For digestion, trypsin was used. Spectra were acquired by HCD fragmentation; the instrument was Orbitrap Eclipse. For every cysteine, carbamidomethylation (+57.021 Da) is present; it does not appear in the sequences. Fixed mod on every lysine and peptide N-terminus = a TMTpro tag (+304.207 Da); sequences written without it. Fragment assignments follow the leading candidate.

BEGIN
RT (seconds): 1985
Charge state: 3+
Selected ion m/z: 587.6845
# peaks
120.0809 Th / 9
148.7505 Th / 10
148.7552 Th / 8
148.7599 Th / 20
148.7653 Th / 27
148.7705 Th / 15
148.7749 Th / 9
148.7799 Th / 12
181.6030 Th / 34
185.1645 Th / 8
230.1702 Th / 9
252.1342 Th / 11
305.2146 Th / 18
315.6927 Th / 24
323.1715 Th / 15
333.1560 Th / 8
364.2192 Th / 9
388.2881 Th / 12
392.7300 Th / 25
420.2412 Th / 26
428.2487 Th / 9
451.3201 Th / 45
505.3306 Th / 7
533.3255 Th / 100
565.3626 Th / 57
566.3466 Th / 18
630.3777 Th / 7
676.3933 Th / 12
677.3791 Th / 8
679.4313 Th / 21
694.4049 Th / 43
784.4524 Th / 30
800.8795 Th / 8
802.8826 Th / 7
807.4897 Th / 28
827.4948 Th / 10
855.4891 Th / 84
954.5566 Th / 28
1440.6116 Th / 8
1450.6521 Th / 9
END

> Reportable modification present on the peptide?
No.

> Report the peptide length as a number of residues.
It has 11 residues.

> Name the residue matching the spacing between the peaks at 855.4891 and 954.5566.
Observed 99.0675, residue mass 99.0684, matched to valine (V).

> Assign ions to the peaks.
451.3201 → y1
565.3626 → y2
694.4049 → y3
807.4897 → y4
420.2412 → b1
533.3255 → b2
630.3777 → b3
784.4524 → b5
855.4891 → b6
954.5566 → b7
676.3933 → y3-H2O
677.3791 → y3-NH3
505.3306 → a2
827.4948 → a6
252.1342 → PPG internal
323.1715 → PPGA internal
305.2146 → cleaved tag

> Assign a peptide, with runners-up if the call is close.
DIPPGAVLENK (high)